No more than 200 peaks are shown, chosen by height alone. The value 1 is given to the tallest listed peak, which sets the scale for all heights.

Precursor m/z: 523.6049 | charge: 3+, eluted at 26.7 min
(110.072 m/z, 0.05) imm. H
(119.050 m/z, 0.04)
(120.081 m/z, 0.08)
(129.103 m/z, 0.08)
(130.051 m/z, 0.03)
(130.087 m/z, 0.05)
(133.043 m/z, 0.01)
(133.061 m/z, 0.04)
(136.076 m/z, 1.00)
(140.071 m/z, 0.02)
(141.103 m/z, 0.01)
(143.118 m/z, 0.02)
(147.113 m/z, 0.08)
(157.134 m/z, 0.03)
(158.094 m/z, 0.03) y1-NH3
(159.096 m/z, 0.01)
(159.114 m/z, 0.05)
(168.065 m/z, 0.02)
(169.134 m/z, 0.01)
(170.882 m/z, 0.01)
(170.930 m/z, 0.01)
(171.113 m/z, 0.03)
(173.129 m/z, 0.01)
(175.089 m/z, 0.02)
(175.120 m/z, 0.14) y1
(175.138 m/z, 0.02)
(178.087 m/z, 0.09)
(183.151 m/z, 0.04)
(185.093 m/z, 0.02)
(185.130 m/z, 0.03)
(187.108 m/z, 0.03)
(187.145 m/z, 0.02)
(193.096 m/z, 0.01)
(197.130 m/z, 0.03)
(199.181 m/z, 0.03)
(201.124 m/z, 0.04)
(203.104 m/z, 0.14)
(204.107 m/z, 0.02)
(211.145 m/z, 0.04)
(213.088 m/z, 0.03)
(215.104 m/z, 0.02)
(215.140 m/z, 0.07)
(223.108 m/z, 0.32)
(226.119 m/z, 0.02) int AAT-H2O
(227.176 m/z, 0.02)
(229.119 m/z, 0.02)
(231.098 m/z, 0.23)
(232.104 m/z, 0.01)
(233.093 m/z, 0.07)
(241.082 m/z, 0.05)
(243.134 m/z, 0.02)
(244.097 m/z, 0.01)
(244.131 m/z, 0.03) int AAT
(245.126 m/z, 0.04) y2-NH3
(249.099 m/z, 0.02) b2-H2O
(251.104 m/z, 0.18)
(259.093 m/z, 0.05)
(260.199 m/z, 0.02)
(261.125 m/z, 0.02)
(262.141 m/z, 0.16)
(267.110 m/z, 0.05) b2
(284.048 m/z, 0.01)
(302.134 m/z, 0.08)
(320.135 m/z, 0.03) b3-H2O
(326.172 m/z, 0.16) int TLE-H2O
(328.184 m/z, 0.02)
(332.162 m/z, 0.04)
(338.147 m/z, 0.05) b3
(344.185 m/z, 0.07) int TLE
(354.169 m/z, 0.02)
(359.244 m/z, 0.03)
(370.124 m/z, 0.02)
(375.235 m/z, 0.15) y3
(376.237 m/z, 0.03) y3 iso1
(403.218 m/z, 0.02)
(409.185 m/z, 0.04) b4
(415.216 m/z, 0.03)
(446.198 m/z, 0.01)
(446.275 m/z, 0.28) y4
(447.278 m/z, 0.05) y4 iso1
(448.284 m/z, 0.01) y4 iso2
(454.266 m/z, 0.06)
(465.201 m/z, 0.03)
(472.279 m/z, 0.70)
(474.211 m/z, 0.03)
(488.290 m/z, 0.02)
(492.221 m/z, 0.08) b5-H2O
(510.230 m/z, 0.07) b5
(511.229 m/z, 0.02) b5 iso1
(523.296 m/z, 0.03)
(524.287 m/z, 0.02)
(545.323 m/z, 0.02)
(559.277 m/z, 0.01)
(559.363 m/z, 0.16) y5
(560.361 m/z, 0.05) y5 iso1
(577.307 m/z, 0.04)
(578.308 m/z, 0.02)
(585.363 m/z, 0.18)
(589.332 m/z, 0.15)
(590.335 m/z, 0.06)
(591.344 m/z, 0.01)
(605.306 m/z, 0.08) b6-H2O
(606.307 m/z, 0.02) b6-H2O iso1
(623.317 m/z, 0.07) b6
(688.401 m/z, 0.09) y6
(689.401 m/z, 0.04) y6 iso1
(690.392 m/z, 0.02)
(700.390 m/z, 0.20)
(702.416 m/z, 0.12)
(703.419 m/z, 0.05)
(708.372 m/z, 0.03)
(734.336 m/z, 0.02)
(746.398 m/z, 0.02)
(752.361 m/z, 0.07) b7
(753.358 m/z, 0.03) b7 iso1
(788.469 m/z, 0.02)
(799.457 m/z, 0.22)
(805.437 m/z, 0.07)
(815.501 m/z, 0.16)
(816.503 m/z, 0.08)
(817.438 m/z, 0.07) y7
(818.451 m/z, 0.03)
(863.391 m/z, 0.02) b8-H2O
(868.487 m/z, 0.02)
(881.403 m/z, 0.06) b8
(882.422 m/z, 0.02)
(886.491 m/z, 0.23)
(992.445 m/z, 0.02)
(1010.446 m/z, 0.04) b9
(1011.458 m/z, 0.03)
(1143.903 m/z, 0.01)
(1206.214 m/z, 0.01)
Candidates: {"EHAATLEEELALSR": "99%"}
Modifications: none | Elemental formula: C66H109N19O25 | Calculated monoisotopic mass: 1567.7842 Da | Precursor mass error: +5.5 ppm | Explained intensity: 25% | Bonds covered: 11 of 13 | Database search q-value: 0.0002 | From protein: Protein O-linked-mannose beta-1,4-N-acetylglucosaminyltransferase 2 (POMGNT2, Q8NAT1) | Position in protein: 27-40 | Species: Homo sapiens | Neutral mass: 1567.793 Da

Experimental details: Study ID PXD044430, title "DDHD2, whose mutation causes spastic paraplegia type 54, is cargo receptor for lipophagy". Organism(s): Homo sapiens. Conditions of this sample: strain: 293T; material: cell lysate; genotype: FLAG-DDHD2 overexpression; treatment: oleic acid; extract: anti-FLAG immunoprecipitation. Proteolytic enzyme: trypsin. Peptides were fragmented with HCD and the spectra were recorded on Orbitrap Fusion Lumos.